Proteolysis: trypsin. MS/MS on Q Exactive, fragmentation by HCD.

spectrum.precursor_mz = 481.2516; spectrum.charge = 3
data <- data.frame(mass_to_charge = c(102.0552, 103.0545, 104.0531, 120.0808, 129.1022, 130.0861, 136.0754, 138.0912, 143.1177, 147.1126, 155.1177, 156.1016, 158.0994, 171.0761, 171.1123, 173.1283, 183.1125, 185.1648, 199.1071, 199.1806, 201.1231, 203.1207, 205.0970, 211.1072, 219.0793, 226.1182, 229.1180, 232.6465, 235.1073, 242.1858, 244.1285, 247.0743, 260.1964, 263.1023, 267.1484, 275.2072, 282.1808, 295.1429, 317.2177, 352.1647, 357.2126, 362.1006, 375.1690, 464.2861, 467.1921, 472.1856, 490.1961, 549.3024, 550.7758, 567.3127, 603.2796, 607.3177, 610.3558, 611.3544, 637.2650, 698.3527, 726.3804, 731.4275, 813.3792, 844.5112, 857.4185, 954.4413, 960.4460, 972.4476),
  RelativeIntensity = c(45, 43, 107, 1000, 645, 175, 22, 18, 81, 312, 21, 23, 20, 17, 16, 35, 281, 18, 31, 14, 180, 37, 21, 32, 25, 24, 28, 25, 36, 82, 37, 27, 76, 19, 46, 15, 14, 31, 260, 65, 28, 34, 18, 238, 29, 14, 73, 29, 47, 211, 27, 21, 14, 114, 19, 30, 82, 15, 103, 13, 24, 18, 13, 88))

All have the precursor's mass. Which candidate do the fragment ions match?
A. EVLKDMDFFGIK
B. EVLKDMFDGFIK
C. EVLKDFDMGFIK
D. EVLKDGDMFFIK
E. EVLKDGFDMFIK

Choice A (EVLKDMDFFGIK). b and y ions that find a matching peak: 12 for A, 10 for B, 9 for C, 7 for D and 7 for E.

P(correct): 0.99
Matched peaks: a1 102.0552, imm(M) 104.0531, imm(F) 120.0808, y1-H2O 129.1022, y1-NH3 130.0861, int(GI-CO) 143.1177, y1 147.1126, int(GI) 171.1123, a2 201.1231, int(FG) 205.0970, b2-H2O 211.1072, int(DM-CO) 219.0793, b2 229.1180, y4++ 232.6465, int(DF-CO) 235.1073, y2-H2O 242.1858, int(KD) 244.1285, int(DM) 247.0743, y2 260.1964, int(DF) 263.1023, int(FF-CO) 267.1484, int(FF) 295.1429, y3 317.2177, int(FFG) 352.1647, int(LKD) 357.2126, int(DMD) 362.1006, int(KDM) 375.1690, y4 464.2861, int(DFFG) 467.1921, int(KDMD) 490.1961, y9++ 550.7758, b5-H2O 567.3127, y10++ 607.3177, y5 611.3544, b6-H2O 698.3527, y6 726.3804, b7-H2O 813.3792, y7 857.4185, y8-H2O 954.4413, b8-H2O 960.4460, y8 972.4476